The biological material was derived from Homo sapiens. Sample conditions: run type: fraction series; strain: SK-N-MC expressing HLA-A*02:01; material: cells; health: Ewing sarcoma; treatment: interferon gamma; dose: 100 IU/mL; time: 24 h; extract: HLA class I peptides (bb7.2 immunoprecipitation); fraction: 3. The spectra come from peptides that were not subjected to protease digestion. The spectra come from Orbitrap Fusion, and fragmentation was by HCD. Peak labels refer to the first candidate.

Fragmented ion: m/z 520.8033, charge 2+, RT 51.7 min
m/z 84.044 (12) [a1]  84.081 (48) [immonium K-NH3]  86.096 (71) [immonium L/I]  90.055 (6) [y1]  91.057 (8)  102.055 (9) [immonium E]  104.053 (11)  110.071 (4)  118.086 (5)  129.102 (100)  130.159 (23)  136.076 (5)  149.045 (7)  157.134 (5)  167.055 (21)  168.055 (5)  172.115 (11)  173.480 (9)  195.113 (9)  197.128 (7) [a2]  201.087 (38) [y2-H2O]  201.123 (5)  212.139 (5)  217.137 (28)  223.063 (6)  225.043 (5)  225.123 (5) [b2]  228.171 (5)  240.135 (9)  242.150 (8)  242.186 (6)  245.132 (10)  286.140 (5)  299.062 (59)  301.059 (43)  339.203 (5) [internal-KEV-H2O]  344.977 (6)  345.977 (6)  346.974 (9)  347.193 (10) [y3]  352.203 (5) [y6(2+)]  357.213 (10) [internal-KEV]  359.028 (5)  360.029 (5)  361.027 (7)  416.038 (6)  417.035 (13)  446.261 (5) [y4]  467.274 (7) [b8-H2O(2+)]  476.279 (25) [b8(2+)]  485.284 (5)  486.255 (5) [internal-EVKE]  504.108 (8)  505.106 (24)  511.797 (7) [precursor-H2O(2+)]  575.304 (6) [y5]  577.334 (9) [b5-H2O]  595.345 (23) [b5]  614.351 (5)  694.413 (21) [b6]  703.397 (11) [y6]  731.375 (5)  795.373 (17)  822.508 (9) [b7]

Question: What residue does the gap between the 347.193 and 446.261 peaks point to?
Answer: With a residue mass of 99.068, valine (V) matches the gap of 99.068.

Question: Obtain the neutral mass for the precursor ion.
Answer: Using (m/z − 1.00728) × 2, the mass is 1039.592 Da.

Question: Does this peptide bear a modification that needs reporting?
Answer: Yes. Mods: cyclisation to pyroglutamate on the N-terminus.

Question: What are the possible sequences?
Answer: (pyro)-QLIKEVKEA
Match confidence: very strong

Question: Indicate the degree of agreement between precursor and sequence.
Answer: The error is +0.7 ppm relative to the theoretical m/z of 520.8030.

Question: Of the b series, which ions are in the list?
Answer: b2, b5, b6, b7 and b8.